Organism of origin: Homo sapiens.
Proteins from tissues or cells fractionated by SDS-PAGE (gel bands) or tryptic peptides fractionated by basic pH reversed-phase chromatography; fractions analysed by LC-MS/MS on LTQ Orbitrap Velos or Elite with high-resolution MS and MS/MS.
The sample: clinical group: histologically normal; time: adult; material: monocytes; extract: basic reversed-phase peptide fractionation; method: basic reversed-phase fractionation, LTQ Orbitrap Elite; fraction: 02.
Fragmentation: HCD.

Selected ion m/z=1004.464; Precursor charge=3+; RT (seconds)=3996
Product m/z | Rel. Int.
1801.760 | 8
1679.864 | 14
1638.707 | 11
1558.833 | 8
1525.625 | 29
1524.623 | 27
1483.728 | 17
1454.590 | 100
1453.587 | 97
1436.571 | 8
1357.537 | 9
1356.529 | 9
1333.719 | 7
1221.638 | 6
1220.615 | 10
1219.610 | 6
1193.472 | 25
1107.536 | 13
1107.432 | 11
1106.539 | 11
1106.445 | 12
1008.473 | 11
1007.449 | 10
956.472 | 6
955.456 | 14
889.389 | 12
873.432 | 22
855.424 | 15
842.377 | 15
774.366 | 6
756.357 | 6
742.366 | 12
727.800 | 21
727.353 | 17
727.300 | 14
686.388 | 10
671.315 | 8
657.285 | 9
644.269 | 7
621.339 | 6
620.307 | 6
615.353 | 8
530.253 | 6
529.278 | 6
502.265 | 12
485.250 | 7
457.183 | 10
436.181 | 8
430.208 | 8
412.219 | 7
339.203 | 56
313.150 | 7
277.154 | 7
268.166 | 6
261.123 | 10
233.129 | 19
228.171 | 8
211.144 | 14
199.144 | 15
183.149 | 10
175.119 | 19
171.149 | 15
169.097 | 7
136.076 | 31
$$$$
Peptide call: VVSATASDAAPLQYLAPYSGC(cam)SMGEYFR
Reliability: 90%
Formula: C133H199N33O43S2; Protein's organism: Homo sapiens; Measured neutral mass: 3010.370 Da
Fragment ions: y1 at 175.119 | y3 at 485.250 | y5 at 671.315 | y7 at 889.389 | y9 at 1106.445 | y10 at 1193.472 | y11 at 1356.529 | y12 at 1453.587 | y12++ at 727.300 | y13 at 1524.623 | b2 at 199.144 | b10 at 873.432 | y12-NH3 at 1436.571 | b3-H2O at 268.166 | b4-H2O at 339.203 | b10-H2O at 855.424 | a2 at 171.149 | internal AP at 169.097 | internal PL-CO at 183.149 | internal PL at 211.144 | internal PY-CO at 233.129 | internal PY at 261.123 | internal YL at 277.154 | internal PLQY at 502.265 | internal PLQYL at 615.353 | internal PLQYLA at 686.388 | Imm-Y at 136.076 | y12++ 13C at 727.800 | y11 13C at 1357.537 | y12 13C at 1454.590 | y13 13C at 1525.625